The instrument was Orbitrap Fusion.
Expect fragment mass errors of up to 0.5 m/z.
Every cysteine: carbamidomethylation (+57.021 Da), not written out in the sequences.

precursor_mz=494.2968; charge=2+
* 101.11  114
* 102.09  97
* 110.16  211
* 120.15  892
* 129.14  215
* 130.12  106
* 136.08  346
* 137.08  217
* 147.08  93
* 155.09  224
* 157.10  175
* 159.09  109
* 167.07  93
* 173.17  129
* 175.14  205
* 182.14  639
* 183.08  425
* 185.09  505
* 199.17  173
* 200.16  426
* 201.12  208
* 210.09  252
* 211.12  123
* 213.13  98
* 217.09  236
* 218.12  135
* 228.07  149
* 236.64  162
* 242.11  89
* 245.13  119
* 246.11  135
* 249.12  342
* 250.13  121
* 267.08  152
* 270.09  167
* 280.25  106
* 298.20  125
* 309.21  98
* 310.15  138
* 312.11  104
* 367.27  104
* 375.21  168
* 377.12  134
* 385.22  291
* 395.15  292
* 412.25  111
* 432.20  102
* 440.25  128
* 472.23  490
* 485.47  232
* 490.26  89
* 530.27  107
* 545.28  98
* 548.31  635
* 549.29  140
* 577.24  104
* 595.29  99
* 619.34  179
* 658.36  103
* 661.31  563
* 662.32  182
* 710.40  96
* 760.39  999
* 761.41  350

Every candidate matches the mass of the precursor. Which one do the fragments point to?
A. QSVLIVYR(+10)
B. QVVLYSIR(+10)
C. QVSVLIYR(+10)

QVVLYSIR(+10) (B).

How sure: 0.99
Assignments: a1 101.11; imm. Y 136.08; y1-H2O 167.07; y1 185.09; a2 200.16; b2-H2O 210.09; b2 228.07; y2 298.20; b3-H2O 309.21; b3-NH3 310.15; y3 385.22; b4 440.25; precursor-H2O^2+ 485.47; y4-H2O 530.27; y4 548.31; y4 13C 549.29; y5 661.31; y5 13C 662.32; y6 760.39; y6 13C 761.41